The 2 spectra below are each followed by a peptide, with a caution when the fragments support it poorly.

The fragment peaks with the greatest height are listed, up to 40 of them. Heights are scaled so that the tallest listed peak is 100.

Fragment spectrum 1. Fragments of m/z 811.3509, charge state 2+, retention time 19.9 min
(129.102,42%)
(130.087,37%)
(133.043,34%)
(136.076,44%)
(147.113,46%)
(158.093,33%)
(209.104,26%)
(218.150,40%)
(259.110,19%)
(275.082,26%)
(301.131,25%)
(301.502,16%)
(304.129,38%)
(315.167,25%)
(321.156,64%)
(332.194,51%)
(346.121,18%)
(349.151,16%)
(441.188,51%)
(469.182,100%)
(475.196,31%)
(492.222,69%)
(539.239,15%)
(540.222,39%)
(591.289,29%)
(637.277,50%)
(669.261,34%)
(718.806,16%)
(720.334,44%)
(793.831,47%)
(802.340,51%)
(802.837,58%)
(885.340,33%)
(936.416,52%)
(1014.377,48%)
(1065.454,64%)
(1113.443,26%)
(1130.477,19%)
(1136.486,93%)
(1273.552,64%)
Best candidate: unidentified
Precursor neutral mass: 1620.687 Da

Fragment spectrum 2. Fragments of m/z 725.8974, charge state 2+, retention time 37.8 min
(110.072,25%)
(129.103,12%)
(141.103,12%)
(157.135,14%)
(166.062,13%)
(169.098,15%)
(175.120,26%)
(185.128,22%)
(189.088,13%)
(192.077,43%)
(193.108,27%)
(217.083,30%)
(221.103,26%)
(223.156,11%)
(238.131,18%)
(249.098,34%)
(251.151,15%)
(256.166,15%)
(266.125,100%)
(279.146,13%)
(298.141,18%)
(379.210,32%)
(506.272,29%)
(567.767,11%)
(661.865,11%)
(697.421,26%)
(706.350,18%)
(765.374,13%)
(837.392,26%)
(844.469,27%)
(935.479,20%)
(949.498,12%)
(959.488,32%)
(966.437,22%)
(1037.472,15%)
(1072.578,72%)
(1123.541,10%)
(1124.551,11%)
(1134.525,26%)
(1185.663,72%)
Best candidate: [Carbamidomethyl]-AHLLDNVNAASLR (75%); else AH[Carbamidomethyl]LLDNVNAASLR (5%); else another sequence or form (20%)
Precursor neutral mass: 1449.780 Da
Fragment ions, assuming the first: y(1) at 175.120, y(8) at 844.469, y(9) at 959.488, y(10) at 1072.578, y(11) at 1185.663, y(12)++ at 661.865, b(2) at 266.125, b(3) at 379.210, a(2) at 238.131, int. HL-CO at 223.156, int. HL at 251.151, H immonium at 110.072

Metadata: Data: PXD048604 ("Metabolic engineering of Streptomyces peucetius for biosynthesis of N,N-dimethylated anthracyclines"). The sample was taken from Streptomyces peucetius subsp. caesius. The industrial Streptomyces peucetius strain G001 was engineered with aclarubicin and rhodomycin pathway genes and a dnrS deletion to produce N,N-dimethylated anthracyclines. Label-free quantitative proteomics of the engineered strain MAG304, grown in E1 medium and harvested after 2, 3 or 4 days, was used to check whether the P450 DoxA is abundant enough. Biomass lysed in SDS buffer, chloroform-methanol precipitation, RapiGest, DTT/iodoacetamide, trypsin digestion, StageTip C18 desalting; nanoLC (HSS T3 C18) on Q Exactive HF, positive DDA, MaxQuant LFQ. Protein cleavage by trypsin. Spectra were recorded on Q Exactive HF using HCD fragmentation.